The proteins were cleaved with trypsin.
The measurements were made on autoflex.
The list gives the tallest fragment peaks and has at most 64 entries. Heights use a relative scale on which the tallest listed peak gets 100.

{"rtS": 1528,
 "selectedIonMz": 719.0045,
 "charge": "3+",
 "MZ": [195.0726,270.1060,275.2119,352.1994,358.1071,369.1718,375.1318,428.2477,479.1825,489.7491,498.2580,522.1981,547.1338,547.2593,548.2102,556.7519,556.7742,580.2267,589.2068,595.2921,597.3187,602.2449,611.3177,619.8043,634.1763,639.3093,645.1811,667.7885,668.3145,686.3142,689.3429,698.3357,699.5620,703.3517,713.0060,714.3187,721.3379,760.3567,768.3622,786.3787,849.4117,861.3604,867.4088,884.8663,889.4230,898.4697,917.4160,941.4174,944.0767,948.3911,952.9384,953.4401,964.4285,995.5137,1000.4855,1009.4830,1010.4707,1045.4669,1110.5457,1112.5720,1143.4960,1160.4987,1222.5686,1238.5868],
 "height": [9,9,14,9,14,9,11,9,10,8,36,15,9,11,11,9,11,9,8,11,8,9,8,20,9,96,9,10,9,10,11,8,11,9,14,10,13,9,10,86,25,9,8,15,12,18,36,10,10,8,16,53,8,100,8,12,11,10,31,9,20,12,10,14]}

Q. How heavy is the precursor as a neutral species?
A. 2153.992 Da [(m/z − 1.00728) × 3].

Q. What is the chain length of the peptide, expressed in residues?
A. 18 residues long.

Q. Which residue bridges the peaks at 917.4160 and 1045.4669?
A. For a gap of 128.0509, the match is glutamine (Q), with residue mass 128.0586.

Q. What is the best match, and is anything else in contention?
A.
#1 HLTGTEFMQDPDEEHLKK [secure]

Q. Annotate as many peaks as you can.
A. y8 = 995.5137, b6 = 639.3093, b7 = 786.3787, y8^2 = 498.2580, b8 = 917.4160, y9 = 1110.5457, y10^2 = 619.8043, b10-NH3 = 1143.4960, y7 = 898.4697, y16^2 = 952.9384, internal FMQD = 522.1981, y2 = 275.2119, parent-H2O^3 = 713.0060, y10 = 1238.5868, y17^2 = 1009.4830, b10 = 1160.4987, a8 = 889.4230, y9-NH3^2 = 547.2593, internal MQD = 375.1318, b7-H2O = 768.3622, b9 = 1045.4669, b3 = 352.1994, a6 = 611.3177, y17-H2O^2 = 1000.4855, y8-NH3^2 = 489.7491